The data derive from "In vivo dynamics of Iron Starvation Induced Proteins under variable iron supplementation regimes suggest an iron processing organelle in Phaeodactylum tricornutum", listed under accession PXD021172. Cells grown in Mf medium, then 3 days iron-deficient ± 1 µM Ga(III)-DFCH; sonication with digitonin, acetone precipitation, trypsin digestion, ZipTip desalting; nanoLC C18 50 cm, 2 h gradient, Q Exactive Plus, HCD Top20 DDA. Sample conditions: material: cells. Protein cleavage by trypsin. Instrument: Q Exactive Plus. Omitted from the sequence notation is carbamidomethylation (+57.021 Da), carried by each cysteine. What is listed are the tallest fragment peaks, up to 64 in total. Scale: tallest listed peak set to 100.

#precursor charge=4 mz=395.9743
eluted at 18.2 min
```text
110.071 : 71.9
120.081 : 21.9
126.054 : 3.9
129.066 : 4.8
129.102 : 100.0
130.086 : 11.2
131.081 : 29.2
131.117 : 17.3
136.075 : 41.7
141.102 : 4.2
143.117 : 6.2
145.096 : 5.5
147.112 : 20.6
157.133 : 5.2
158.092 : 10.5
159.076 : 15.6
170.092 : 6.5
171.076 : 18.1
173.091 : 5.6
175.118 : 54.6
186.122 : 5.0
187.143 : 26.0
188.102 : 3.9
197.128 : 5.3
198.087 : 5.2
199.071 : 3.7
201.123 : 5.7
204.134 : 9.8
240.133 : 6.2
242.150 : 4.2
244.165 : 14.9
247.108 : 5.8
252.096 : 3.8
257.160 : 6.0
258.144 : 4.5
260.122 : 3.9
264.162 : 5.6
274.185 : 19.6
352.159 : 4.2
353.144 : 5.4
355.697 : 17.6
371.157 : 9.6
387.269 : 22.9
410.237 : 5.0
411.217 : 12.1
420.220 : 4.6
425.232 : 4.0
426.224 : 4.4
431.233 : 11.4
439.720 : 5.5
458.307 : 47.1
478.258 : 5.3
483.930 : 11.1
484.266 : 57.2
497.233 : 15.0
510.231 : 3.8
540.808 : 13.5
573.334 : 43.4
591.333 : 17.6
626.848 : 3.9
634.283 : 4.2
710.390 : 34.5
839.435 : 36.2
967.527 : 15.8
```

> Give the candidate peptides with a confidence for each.
IQSATIKEHDAIVR
Match probability: 99%

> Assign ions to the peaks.
| m/z | ion |
|---|---|
| 175.12 | y1 |
| 274.19 | y2 |
| 387.27 | y3 |
| 458.31 | y4 |
| 573.33 | y5 |
| 710.39 | y6 |
| 355.70 | y6++ |
| 839.44 | y7 |
| 420.22 | y7++ |
| 967.53 | y8 |
| 484.27 | y8++ |
| 540.81 | y9++ |
| 591.33 | y10++ |
| 626.85 | y11++ |
| 242.15 | b2 |
| 158.09 | y1-NH3 |
| 257.16 | y2-NH3 |
| 411.22 | y7-H2O++ |
| 131.08 | int(SA-CO) |
| 145.10 | int(AT-CO) |
| 159.08 | int(SA) |
| 173.09 | int(AT) |
| 240.13 | int(KE-H2O) |
| 258.14 | int(KE) |
| 260.12 | int(SAT) |
| 510.23 | int(KEHD) |
| 110.07 | immonium H |

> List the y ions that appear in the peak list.
y1, y2, y3, y4, y5, y6, y7, y8, y9, y10 and y11.

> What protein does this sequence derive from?
Uncharacterized protein (PTTT1_LOCUS3893, A0A8J9SN50), residues 91 to 104.

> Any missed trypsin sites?
Missed after K7; count 1.